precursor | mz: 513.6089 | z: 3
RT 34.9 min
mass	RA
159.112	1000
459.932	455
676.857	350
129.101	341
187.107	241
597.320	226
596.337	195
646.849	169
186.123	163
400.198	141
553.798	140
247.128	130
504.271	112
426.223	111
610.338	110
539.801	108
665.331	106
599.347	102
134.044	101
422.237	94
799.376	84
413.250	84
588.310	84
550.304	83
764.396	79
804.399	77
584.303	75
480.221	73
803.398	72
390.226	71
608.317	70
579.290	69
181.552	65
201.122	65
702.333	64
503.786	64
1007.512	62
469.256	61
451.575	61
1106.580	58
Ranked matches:
#1 SVGKGAVHDVKDVLD (0.99)
PTMs: none | Molecular formula: C66H111N19O23 | Theoretical neutral mass: 1537.8100 Da | Explained intensity: 50% | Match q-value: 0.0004 | Species: Homo sapiens
Labelled peaks: y1 = 134.04, a2 = 159.11, int(GK) = 186.12, b2 = 187.11, y2 = 247.13, b9^2+ = 426.22, y13^3+ = 451.58, b11^2+ = 539.80, y11^2+ = 584.30, b12-H2O^2+ = 588.31, b12^2+ = 597.32, b7 = 599.35, b13^2+ = 646.85, y13^2+ = 676.86

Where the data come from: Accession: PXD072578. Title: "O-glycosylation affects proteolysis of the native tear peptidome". Source species: Homo sapiens. Endogenous (native) tear fluid peptides were profiled to characterise circulating O-glycopeptides and how O-glycan proximity affects proteolytic cleavage. Tear fluid from two individual donors and one pooled sample was analysed label-free without enzymatic digestion. Conditions of this sample: material: tear fluid; extract: endogenous peptides (10 kDa filtrate). Enzyme field: none; sample not digested. MS2 spectra: HCD, acquired on Orbitrap Eclipse.